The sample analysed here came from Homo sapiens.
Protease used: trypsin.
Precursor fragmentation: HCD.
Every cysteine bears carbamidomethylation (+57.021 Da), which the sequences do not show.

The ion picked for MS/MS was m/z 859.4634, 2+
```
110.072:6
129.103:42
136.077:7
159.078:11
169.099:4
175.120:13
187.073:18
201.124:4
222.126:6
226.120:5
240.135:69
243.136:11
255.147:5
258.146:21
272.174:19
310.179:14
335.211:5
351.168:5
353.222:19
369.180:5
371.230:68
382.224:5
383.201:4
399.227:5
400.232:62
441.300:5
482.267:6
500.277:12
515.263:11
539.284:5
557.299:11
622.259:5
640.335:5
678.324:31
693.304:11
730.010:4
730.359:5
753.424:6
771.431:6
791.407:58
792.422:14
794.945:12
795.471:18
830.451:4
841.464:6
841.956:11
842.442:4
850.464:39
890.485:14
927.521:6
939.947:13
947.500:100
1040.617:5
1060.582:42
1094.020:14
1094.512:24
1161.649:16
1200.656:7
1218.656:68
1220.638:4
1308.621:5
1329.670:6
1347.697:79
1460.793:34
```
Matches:
- EKIEGTLGVLYDQPR, probability 99%
PTMs: none; Elemental formula: C76H124N20O25; Mass error: +4.4 ppm; Matched intensity: 79%; Cleavages seen: 14 of 14; Protein match: Mediator of RNA polymerase II transcription subunit 12 (MED12, Q93074); Protein positions: 716-730; Residues whose order the peaks leave open: none
Assigned peaks:
- 947.50: y8
- 1347.70: y12
- 240.14: b2-H2O
- 371.23: b3
- 1218.66: y11
- 400.23: y3
- 791.41: y6
- 1060.58: y9
- 850.46: precursor-H2O(2+)
- 1460.79: y13
- 678.32: y5
- 258.15: b2
- 272.17: y2
- 353.22: b3-H2O
- 187.07: int EG
- 1161.65: y10
- 890.49: y7
- 175.12: y1
- 794.95: y14(2+)
- 500.28: b4
- 159.08: int GT
- 243.14: int IE
- 557.30: b5
- 515.26: y4
- 136.08: imm. Y
- 1200.66: y11-H2O
- 753.42: b7-H2O
- 482.27: b4-H2O
- 927.52: b9
- 771.43: b7
- 1329.67: y12-H2O
- 1040.62: b10
- 640.34: b6-H2O
- 226.12: int QP
- 539.28: b5-H2O
- 255.15: y2-NH3
- 382.22: y3-H2O
- 383.20: y3-NH3